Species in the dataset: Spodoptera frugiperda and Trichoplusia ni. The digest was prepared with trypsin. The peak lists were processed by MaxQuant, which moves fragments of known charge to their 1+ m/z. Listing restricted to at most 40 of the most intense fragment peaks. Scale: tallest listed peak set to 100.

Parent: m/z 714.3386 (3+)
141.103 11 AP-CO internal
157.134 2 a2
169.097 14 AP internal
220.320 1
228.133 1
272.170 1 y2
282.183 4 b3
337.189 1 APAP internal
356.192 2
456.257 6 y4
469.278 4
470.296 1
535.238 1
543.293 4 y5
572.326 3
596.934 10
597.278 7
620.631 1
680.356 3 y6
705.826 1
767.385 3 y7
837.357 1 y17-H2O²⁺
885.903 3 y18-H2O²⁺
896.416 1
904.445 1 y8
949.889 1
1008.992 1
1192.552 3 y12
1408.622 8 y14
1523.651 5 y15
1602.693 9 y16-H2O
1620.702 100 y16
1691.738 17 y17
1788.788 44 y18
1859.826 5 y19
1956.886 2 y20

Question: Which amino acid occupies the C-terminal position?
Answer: R (arginine).

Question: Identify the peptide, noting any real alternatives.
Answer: LAPAPAPDSESGGSHSHSPSPR (firm, 99%)

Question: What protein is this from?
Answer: MAP kinase-activating death domain protein (LOC113508383, A0A7E5X1X9, Trichoplusia ni), residues 166 to 187.